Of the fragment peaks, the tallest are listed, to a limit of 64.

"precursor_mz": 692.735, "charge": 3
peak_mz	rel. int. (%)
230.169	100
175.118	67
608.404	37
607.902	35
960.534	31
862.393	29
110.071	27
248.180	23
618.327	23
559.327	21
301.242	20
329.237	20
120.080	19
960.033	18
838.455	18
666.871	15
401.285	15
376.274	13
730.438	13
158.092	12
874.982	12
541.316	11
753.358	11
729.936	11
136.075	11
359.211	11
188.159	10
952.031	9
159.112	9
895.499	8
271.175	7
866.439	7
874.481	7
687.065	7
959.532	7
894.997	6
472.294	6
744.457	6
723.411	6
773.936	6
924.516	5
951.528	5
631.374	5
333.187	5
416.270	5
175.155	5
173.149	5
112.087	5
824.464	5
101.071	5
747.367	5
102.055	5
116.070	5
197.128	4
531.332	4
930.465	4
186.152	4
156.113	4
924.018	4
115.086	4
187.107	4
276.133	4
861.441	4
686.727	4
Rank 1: (+229.16)-VSSDEDLK(+229.16)LTELLR (99%)
Modifications: a TMT 6/10/11-plex tag on the N-terminus and a TMT 6/10/11-plex tag on K8
Elemental formula: C85[13C]8H160N20[15N]2O30
Share of listed intensity explained: 61%
Backbone bonds with an ion: 11 of 13
Protein match: Sorting nexin-5 (Snx5, Q9D8U8)
Neutral mass: 2075.183 Da
Peak labels:
102.06 imm E
112.09 imm R-NH3
158.09 y(1)-NH3
175.12 y(1)
230.17 tag ion
271.18 y(2)-NH3
301.24 a(1)
329.24 b(1)
401.29 y(3)
416.27 b(2)
607.90 y(8)++
608.40 y(8)++ M+1
618.33 b(4)
631.37 y(5)
666.87 b(8)++
686.73 precursor-H2O+++
687.07 precursor-H2O+++ M+1
723.41 b(9)++
729.94 y(10)++
730.44 y(10)++ M+1
744.46 y(6)
747.37 b(5)
773.94 b(10)++
838.46 b(11)++
862.39 b(6)
874.48 y(13)++
874.98 y(13)++ M+1
895.00 b(12)++
895.50 b(12)++ M+1

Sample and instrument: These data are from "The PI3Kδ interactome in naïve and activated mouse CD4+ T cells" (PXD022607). Taxon: Mus musculus. The sample: material: CD4+ T cell blasts; extract: streptavidin affinity purification; mixed: p110δ-AviTag vs control pull-down, unstimulated vs TCR-stimulated. Protein digestion was performed with trypsin. Run on Q Exactive Plus, fragmented with HCD.